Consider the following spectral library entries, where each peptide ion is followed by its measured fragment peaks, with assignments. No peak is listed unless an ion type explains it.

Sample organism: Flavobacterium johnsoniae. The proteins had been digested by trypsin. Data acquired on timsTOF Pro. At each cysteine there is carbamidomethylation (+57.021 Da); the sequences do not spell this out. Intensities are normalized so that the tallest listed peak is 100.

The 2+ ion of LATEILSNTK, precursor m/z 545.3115
(344.182, 4) [int TEI],
(362.202, 16) [y3+],
(397.212, 6) [b4-H2O+],
(415.220, 13) [b4+],
(444.247, 6) [y8-H2O++],
(449.236, 47) [y4+],
(488.767, 3) [y9++],
(510.288, 14) [b5-H2O+],
(528.303, 9) [b5+],
(562.320, 91) [y5+],
(675.404, 100) [y6+],
(710.405, 4) [b7-H2O+],
(786.438, 11) [y7-H2O+],
(804.446, 70) [y7+],
(905.494, 92) [y8+],
(958.520, 29) [y9-H2O+],
(976.536, 43) [y9+]
Match probability: 0.99

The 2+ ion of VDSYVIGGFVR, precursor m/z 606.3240
(447.186, 7) [b4-H2O+],
(535.300, 36) [y5+],
(536.275, 19) [a5+],
(546.256, 7) [b5-H2O+],
(564.265, 11) [b5+],
(648.383, 100) [y6+],
(747.453, 53) [y7+],
(910.511, 25) [y8+],
(1112.584, 13) [y10+]
Match probability: 0.99

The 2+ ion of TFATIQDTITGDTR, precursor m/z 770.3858
(249.122, 8) [b2+],
(320.157, 9) [b3+],
(403.200, 21) [b4-H2O+],
(421.207, 30) [b4+],
(448.213, 21) [y4+],
(516.286, 18) [b5-H2O+],
(549.263, 31) [y5+],
(646.321, 15) [y12++],
(763.389, 33) [y7+],
(1006.483, 100) [y9+],
(1119.573, 8) [y10+],
(1220.611, 8) [y11+]
Match probability: 0.99

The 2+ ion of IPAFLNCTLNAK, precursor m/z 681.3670
(316.165, 29) [int PAF],
(429.246, 30) [b4+],
(543.288, 16) [int PAFLN],
(706.350, 20) [y6+],
(820.400, 46) [y7+],
(916.469, 7) [y8-NH3+],
(933.481, 27) [y8+],
(1080.553, 10) [y9+],
(1151.577, 19) [y10+],
(1152.579, 21) [y10+ isotope],
(1215.610, 9) [b11+],
(1248.636, 100) [y11+]
Match probability: 0.99

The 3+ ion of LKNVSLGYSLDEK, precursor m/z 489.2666
(258.141, 9) [y2-H2O+],
(263.154, 9) [b5-NH3++],
(276.152, 7) [y2+],
(316.151, 15) [int SLD],
(391.180, 9) [y3+],
(504.263, 7) [y4+],
(542.331, 6) [b5+],
(591.295, 100) [y5+],
(694.426, 13) [b7-H2O+],
(754.362, 26) [y6+],
(811.381, 46) [y7+]
Match probability: 0.99